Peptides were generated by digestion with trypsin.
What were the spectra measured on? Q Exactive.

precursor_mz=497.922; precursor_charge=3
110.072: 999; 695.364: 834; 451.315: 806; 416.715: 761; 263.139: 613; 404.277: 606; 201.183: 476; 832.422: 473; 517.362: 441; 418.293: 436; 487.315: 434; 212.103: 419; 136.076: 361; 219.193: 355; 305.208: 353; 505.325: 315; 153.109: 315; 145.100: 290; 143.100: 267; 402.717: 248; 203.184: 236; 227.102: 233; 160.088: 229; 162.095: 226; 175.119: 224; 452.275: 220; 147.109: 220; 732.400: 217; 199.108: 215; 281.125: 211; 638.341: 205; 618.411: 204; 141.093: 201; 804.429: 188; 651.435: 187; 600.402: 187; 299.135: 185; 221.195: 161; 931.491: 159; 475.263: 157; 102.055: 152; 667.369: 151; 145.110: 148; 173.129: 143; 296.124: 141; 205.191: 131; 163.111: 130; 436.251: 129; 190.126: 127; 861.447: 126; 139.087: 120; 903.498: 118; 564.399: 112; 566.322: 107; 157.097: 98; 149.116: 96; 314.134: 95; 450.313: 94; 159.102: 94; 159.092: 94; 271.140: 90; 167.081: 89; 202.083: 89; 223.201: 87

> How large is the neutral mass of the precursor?
Computed: 1490.744 Da. Method: (m/z − 1.00728) × 3.

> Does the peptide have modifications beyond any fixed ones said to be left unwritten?
Reportable modification: yes; an iTRAQ 8-plex tag on the N-terminus.

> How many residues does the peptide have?
11 residues in total.

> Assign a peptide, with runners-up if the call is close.
#1 (itraq8)-FGGEHVPNSPF	very high

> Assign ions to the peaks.
102.06 = imm. E; 110.07 = imm. H; 263.14 = y2+; 281.13 = int PNS-H2O; 299.14 = int PNS; 416.72 = b5++; 452.28 = b1+; 566.32 = b3+; 667.37 = a4+; 695.36 = b4+; 804.43 = a5+; 832.42 = b5+; 903.50 = a6+; 931.49 = b6+

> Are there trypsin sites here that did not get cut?
No site was missed.